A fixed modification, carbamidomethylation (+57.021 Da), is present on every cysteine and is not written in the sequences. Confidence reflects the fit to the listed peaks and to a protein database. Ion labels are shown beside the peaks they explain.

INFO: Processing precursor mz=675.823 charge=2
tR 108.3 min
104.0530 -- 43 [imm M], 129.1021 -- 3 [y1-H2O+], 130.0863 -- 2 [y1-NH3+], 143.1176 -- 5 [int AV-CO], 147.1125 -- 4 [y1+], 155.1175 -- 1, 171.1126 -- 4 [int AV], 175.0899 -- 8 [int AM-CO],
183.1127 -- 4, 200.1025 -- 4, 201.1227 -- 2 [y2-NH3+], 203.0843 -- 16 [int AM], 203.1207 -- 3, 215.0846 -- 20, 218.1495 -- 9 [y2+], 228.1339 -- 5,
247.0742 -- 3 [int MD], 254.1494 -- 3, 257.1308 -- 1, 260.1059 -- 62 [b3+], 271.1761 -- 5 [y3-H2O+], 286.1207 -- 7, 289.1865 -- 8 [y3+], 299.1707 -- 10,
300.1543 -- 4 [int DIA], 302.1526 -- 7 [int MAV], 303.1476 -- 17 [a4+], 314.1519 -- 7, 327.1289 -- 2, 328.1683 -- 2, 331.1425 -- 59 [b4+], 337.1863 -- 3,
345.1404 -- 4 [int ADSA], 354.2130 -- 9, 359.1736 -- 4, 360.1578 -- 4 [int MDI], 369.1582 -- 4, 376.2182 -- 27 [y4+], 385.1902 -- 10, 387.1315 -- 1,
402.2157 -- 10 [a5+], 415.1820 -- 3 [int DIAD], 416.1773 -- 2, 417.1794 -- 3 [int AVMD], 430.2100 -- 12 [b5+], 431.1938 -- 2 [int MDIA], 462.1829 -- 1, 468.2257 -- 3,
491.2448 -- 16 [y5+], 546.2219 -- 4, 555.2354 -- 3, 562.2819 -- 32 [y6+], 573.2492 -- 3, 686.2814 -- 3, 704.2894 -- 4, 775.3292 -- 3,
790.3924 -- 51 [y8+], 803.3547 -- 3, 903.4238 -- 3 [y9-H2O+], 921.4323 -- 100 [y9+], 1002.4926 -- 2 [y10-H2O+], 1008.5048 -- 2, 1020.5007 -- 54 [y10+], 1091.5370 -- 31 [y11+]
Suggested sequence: GAMAVMDIADSAAK
Estimated confidence: high, 99%
Chemical formula: C55H95N15O20S2 | Theoretical neutral mass: 1349.6319 Da | Intensity explained: 82% | Cleavages seen: 10 of 13 | Source protein: Flagellin (NAMH_1612, B9L6L1) | Location: 398-411 | Observed mass: 1349.631 Da | Stretches of unproven order: G1-M3, D7-I8

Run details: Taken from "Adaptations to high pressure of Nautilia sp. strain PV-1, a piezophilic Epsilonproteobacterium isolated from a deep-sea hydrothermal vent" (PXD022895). The sample was obtained from Nautilia sp. PV-1. Cells lysed in Laemmli buffer with sonication and urea, SDS-PAGE gel bands trypsin-digested, peptides desalted on a precolumn and separated on a 75 µm nano column; label-free spectral counting on Q Exactive HF with nanoelectrospray. The digest was prepared with trypsin. Mass spectrometer: Q Exactive HF.